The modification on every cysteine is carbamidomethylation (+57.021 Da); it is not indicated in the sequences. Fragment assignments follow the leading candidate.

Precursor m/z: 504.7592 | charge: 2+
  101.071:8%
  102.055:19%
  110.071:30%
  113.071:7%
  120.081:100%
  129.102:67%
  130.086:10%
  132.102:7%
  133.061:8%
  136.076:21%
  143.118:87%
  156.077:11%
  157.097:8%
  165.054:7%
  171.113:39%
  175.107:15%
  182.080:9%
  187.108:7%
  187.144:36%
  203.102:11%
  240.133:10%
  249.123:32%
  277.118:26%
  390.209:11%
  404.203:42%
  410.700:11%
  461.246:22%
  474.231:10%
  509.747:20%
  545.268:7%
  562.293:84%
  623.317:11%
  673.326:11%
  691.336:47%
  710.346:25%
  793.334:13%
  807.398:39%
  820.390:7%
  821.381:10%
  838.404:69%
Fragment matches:
y1 +N	133.061
y3 +TR	390.209
y4 +A	461.246
y5 +T	562.293
y6 +E	691.336
y7 +F	838.404
b2 +AV	171.113
y5-NH3	545.268
y6-H2O	673.326
y7-H2O	820.390
y7-NH3	821.381
y7-H2O^2+	410.700
a2	143.118
internal FE-CO	249.123
internal FE	277.118
E immonium	102.055
F immonium	120.081
Suggested sequence: AVFETATRN, 99%
Elemental formula: C43H69N13O15; Monoisotopic mass: 1007.5036 Da; Share of listed intensity explained: 58%; Backbone bonds with an ion: 6 of 8; Organism: Homo sapiens; Peptide ends: one end was not made by the enzyme

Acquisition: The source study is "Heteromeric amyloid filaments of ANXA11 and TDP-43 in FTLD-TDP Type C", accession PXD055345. The material is from Homo sapiens. Recorded for this sample: material: prefrontal cortex, sarkosyl-insoluble filament extract; clinical group: FTLD-TDP type C; extract: sarkosyl-insoluble, chymotrypsin digest; fraction: 1. The peptides come from proteins digested with chymotrypsin. Measured on Q Exactive Plus (HCD).